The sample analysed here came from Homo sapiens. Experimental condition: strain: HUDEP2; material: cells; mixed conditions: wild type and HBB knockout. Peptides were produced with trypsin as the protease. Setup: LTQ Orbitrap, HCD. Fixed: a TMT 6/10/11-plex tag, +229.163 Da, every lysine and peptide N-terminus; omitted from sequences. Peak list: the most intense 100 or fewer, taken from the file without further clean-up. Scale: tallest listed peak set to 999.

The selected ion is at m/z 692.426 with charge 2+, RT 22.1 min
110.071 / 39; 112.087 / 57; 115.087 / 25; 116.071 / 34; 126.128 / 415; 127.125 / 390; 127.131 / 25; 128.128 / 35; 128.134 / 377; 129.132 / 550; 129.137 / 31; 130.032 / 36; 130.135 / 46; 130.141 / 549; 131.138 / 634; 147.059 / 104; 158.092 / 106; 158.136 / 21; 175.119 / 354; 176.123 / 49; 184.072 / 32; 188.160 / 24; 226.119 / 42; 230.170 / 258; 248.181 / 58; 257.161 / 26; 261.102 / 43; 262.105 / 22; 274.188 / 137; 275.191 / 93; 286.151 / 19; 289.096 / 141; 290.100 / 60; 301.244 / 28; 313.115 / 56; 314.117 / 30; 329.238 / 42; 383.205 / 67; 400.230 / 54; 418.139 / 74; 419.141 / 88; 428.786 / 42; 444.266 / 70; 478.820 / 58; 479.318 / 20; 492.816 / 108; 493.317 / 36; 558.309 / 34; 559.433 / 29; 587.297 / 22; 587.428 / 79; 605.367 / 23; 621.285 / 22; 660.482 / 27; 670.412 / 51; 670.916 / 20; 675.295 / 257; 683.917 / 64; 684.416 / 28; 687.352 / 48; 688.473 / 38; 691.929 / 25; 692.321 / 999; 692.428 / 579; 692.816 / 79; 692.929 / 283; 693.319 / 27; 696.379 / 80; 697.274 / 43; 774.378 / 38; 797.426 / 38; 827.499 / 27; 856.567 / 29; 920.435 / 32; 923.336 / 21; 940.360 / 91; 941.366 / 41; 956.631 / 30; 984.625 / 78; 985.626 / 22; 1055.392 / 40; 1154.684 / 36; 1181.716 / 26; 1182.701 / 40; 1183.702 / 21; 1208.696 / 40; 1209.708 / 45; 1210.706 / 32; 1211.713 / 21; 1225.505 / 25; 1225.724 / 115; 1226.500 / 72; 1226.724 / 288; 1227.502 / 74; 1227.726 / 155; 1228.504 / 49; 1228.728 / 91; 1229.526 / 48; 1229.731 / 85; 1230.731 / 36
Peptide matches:
#1 KTPAQPQR - 90%
Chemical formula: C55[13C]8H108N16[15N]2O16 | Theoretical neutral mass: 1382.8400 Da | Bonds covered: 5 of 7 | Source protein: Targeting protein for Xklp2 (TPX2, Q9ULW0) | Protein positions: 112-119 | Neutral mass: 1382.837 Da | Order taken from the database: P3-A4, P6-Q7
Fragment annotation:
112.087: imm R-NH3
126.128: reporter ion
127.125: reporter ion
127.131: reporter ion
128.128: reporter ion
128.134: reporter ion
129.132: reporter ion
129.137: reporter ion
130.135: reporter ion
130.141: reporter ion
131.138: reporter ion
158.092: y1-NH3+
175.119: y1+
176.123: y1+ isotope
230.170: cleaved tag
286.151: y2-NH3+
383.205: y3-NH3+
400.230: y3+
428.786: b4++
492.816: b5++
493.317: b5++ isotope
559.433: a1+
587.428: b1+
605.367: b7++
660.482: a2+
683.917: precursor-NH3++
684.416: precursor-NH3++ isotope
688.473: b2+
692.428: precursor++
692.929: precursor++ isotope
696.379: y6+
797.426: y7+
856.567: b4+
956.631: a5+
984.625: b5+
985.626: b5+ isotope